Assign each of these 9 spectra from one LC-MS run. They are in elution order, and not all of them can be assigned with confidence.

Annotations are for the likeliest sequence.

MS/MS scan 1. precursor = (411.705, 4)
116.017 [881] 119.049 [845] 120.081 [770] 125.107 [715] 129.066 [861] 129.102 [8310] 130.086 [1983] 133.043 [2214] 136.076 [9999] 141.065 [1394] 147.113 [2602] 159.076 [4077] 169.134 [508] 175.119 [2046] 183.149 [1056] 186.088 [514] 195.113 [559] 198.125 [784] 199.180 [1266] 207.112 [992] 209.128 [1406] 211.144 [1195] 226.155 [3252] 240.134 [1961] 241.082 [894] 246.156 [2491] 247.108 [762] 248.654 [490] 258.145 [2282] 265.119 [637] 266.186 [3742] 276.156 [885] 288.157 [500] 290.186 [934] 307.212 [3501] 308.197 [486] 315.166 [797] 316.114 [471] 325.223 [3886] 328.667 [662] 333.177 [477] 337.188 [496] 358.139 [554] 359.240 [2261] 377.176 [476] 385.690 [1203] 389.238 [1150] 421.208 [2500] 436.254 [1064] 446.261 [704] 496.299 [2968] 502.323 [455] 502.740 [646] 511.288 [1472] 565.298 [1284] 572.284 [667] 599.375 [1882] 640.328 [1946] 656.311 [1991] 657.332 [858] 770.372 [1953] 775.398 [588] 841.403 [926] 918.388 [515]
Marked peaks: y1 at 175.119, y2 at 246.156, y3 at 359.240, y4 at 496.299, y4^2 at 248.654, y5^2 at 328.667, y6 at 770.372, y6^2 at 385.690, y7 at 841.403, y7^2 at 421.208, y8^2 at 502.740, b2 at 226.155, b3 at 325.223, b4 at 511.288, b5 at 640.328, y6-17^2 at 377.176, b2-17 at 209.128, b3-18 at 307.212, b3-17 at 308.197, int AN at 186.088, int E[Carbamidomethyl]E at 316.114, imm. C(cam) at 133.043, imm. Y at 136.076
Candidates, best first: {"KPVE[Carbamidomethyl]EYANC[Carbamidomethyl]HLAR": "65%", "KPVEE[Carbamidomethyl]YANC[Carbamidomethyl]HLAR": "10%"}

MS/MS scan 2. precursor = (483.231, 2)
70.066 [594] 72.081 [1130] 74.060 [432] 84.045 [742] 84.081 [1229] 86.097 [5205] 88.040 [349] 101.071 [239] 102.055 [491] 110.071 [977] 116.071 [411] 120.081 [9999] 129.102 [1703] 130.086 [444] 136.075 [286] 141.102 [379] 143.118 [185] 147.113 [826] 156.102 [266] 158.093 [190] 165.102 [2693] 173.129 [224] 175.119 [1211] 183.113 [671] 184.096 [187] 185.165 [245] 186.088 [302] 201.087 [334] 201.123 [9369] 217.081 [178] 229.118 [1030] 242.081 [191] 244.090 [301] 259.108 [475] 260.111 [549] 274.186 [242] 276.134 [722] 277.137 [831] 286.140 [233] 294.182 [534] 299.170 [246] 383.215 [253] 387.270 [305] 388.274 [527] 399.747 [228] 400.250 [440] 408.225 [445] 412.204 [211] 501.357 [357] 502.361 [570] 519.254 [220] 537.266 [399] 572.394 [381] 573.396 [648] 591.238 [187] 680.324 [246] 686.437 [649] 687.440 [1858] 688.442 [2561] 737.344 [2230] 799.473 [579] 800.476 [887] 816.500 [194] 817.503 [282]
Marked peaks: y1 at 147.113, y2 at 294.182, y3 at 408.225, y4 at 537.266, y5 at 680.324, y6 at 737.344, b2 at 229.118, b3 at 286.140, y1-18 at 129.102, y1-17 at 130.086, y4-18 at 519.254, a1 at 88.040, a2 at 201.123, int GE[Methyl] at 201.087, imm. E-18 at 84.045, imm. K-17 at 84.081, imm. L/I at 86.097, imm. E at 102.055, imm. F at 120.081
Candidates, best first: {"DLGE[Methyl]ENFK": "75%"}

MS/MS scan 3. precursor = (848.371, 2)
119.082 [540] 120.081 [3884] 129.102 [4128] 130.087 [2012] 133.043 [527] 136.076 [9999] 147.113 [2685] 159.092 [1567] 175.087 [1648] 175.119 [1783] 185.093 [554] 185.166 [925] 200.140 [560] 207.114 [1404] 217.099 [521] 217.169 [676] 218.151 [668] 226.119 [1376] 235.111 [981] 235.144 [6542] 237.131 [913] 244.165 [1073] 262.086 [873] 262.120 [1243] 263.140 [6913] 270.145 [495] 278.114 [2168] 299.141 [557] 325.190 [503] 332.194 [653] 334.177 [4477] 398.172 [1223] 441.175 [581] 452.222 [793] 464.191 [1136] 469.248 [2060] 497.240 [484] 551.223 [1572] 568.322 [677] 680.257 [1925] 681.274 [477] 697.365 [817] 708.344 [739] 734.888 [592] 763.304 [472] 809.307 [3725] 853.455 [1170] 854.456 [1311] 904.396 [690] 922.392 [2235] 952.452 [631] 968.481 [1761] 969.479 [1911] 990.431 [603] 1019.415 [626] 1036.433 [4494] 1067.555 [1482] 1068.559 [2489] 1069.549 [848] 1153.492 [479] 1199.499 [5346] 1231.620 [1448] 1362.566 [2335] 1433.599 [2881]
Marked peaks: y1 at 175.119, y3 at 464.191, y4 at 551.223, y5 at 680.257, y6 at 809.307, y7 at 922.392, y8 at 1036.433, y9 at 1199.499, y10 at 1362.566, y11 at 1433.599, b2 at 263.140, b3 at 334.177, b4 at 497.240, y8-17 at 1019.415, a2 at 235.144, int YN at 278.114, int YAY at 398.172, int YYN at 441.175, imm. C(cam) at 133.043, imm. Y at 136.076
Candidates, best first: {"VYAYYNLEESC[Carbamidomethyl]T[Formyl]R": "80%", "VYAYYNLEES[Formyl]C[Carbamidomethyl]TR": "10%"}

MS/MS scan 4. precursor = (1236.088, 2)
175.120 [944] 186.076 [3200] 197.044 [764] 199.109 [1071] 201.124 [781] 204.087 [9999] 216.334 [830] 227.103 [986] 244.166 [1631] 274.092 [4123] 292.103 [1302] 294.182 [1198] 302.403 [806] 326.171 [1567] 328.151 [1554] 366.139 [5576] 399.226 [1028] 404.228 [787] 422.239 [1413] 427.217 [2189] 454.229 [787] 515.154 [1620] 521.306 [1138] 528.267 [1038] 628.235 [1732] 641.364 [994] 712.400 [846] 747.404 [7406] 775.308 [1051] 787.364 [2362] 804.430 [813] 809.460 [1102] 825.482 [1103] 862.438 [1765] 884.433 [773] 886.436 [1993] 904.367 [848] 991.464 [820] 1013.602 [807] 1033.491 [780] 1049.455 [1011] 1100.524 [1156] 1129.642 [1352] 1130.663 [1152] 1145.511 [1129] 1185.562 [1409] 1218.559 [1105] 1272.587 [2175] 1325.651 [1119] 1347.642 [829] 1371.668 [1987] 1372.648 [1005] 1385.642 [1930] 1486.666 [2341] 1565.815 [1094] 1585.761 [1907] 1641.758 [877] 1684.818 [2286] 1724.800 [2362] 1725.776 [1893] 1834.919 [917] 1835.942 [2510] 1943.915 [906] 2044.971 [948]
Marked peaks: y2 at 294.182, y3 at 422.239, y4 at 521.306, y6 at 747.404, y7 at 862.438, y8 at 991.464, y9 at 1185.562, y10 at 1272.587, y11 at 1371.668, y12 at 1486.666, y13 at 1585.761, y14 at 1684.818, y16 at 1943.915, y17 at 2044.971, b2 at 199.109, b3 at 328.151, b4 at 427.217, b5 at 528.267, b7 at 787.364, b8 at 886.436, b10 at 1100.524, b15 at 1724.800, y3-18 at 404.228, a4 at 399.226, int PEV at 326.171, int PEVQ at 454.229
Candidates, best first: {"TPEVTC[Carbamidomethyl]VVVDVSH[Carbamidomethyl]EDPEVQFK": "70%"}

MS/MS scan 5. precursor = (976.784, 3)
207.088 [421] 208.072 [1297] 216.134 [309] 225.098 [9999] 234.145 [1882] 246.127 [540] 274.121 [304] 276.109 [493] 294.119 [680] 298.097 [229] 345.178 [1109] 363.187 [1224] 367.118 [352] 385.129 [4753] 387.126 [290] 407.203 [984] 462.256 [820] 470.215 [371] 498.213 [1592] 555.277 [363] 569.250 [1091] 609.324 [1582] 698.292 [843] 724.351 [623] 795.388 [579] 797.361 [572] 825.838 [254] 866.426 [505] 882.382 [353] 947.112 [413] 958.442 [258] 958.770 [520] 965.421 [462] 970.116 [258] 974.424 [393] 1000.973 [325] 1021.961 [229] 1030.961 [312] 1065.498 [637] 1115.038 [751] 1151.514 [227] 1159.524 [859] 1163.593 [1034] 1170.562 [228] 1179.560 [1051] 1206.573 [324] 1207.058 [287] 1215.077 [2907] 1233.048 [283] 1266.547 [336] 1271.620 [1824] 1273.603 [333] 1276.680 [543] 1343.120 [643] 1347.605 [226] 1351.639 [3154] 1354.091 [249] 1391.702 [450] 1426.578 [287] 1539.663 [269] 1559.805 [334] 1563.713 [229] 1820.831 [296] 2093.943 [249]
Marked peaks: none made
Candidates, best first: not identified

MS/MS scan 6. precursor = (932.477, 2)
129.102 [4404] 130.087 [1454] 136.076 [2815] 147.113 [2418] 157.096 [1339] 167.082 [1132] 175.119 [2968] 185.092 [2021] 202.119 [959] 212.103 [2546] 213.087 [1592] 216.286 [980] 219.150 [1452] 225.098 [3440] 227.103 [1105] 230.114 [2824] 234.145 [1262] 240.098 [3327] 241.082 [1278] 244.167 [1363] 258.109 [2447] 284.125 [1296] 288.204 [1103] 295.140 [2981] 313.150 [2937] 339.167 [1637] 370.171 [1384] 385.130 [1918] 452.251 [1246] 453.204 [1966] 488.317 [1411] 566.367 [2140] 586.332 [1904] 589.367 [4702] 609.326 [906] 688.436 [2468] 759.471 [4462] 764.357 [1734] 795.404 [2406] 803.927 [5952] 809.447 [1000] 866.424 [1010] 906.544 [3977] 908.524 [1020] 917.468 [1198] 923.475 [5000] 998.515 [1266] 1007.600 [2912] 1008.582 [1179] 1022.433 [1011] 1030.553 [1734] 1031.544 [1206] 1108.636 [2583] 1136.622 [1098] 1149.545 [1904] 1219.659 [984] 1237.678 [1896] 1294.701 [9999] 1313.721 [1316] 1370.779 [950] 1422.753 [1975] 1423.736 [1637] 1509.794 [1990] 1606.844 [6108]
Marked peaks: y1 at 175.119, y2 at 288.204, y4 at 488.317, y5 at 589.367, y6 at 688.436, y7 at 759.471, y8 at 906.544, y10 at 1108.636, y11 at 1237.678, y12 at 1294.701, y13 at 1422.753, y14 at 1509.794, y15 at 1606.844, y15^2 at 803.927, b2 at 258.109, y11-18 at 1219.659, b2-18 at 240.098, b2-17 at 241.082, a2 at 230.114, prec-18^2 at 923.475, int PS-28 at 157.096, int PS-18 at 167.082, int PS at 185.092, int EP at 227.103, int PSQ-18 at 295.140, int PSQ at 313.150, int PSQG at 370.171
Candidates, best first: {"QEPSQGT[Formyl]TTFAVTSILR": "75%", "QEPSQGTT[Formyl]TFAVTSILR": "15%"}

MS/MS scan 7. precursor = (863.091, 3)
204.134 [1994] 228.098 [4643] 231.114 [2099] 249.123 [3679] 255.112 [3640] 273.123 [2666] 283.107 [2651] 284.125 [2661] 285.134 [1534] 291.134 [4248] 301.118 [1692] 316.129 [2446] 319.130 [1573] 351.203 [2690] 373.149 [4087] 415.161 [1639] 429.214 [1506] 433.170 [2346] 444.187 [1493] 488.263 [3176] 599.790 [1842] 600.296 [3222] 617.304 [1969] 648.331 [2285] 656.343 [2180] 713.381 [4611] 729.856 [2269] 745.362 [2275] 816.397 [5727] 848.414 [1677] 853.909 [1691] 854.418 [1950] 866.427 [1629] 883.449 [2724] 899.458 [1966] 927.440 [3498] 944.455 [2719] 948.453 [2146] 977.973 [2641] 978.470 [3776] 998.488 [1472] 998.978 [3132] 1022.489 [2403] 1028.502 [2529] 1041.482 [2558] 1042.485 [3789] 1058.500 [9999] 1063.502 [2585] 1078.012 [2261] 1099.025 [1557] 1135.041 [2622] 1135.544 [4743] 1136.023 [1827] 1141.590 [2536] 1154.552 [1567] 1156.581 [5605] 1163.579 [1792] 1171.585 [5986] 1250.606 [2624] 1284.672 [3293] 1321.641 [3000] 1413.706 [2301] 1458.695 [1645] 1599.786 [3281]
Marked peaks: y2 at 204.134, y3 at 351.203, y4 at 488.263, y5 at 617.304, y6 at 745.362, y7 at 816.397, y8 at 944.455, y9 at 1058.500, y10 at 1171.585, y11 at 1284.672, y12 at 1413.706, y13 at 1599.786, y20^2 at 1156.581, y8-17 at 927.440, y9-17 at 1041.482, y10-17 at 1154.552, b7-17^2 at 373.149, int IWE at 429.214
Candidates, best first: {"[Carbamidomethyl]-SMGGKEDLIWELLNQAQEHFGK": "65%"}

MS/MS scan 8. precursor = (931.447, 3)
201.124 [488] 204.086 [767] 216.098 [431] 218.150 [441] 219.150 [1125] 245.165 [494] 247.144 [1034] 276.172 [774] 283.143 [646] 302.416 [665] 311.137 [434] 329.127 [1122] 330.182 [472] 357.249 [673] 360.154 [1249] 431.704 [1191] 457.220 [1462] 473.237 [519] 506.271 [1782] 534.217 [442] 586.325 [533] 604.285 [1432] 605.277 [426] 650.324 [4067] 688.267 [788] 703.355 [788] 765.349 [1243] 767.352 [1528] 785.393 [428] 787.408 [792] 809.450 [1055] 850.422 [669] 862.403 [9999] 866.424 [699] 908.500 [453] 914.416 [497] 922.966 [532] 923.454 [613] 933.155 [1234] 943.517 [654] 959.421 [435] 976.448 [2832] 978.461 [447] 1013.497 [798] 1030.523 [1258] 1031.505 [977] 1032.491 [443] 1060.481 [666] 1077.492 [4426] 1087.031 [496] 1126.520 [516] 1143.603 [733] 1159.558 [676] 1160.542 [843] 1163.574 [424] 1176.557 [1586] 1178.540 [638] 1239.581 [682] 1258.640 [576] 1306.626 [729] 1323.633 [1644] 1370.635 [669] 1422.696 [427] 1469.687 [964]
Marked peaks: y4 at 506.271, y6 at 650.324, y7 at 765.349, y8 at 862.403, y8^2 at 431.704, y9 at 976.448, y10 at 1077.492, y11 at 1176.557, y12 at 1323.633, y13 at 1422.696, y18^2 at 1013.497, b2 at 311.137, b6 at 767.352, b10 at 1239.581, b11 at 1370.635, b12 at 1469.687, y9-17 at 959.421, a2 at 283.143, int VT at 201.124, int TN at 216.098, int VF-28 at 219.150, int VF at 247.144, int PFD at 360.154, int K[Carbamyl]PGM at 457.220, int PFDL at 473.237
Candidates, best first: {"YFK[Carbamyl]PGMPFDLMVFVTNPDGSPAYR": "70%", "[Carbamyl]-YFKPGMPFDLMVFVTNPDGSPAYR": "15%"}

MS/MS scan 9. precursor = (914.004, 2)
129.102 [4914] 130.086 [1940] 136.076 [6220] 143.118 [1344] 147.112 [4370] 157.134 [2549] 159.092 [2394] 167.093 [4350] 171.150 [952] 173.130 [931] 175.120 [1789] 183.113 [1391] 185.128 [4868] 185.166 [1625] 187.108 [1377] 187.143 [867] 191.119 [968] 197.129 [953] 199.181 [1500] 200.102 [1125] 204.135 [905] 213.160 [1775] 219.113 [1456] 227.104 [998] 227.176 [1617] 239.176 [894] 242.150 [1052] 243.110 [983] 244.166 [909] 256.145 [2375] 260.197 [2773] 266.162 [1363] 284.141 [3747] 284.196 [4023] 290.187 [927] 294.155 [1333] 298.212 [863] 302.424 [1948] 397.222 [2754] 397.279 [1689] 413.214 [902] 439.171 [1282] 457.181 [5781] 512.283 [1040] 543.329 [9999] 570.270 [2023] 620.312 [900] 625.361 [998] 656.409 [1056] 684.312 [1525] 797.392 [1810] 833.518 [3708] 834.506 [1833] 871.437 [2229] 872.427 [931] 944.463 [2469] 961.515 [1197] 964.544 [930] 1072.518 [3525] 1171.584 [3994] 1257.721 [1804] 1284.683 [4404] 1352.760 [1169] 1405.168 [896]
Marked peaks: y1 at 147.112, y2 at 260.197, y4 at 543.329, y5 at 656.409, y10 at 1257.721, b3 at 457.181, b4 at 570.270, b5 at 684.312, b6 at 797.392, b7 at 944.463, b8 at 1072.518, b9 at 1171.584, b10 at 1284.683, y1-18 at 129.102, y1-17 at 130.086, b3-18 at 439.171, int LPW at 397.222, imm. W at 159.092
Candidates, best first: {"DFH[Carbamidomethyl]INLFQVLPWLK": "55%", "D[Carbamidomethyl]FHINLFQVLPWLK": "20%"}

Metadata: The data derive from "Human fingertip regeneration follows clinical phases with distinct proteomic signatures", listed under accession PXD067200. Derived from Homo sapiens. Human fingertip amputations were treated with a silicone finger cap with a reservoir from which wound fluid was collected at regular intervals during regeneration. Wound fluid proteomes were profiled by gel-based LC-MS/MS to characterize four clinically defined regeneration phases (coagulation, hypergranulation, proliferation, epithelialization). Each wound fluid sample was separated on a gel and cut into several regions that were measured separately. Wound fluid proteins separated by gel; gel regions excised, reduced, alkylated, in-gel trypsin digested; retention time peptide standards spiked; nano-LC with trap column, 90 min gradient; Q Exactive HF data-dependent acquisition, label-free. Conditions of this sample: material: wound fluid; clinical group: fingertip amputation wound; treatment: silicone finger cap. Cleaved with trypsin. Recorded on Q Exactive HF.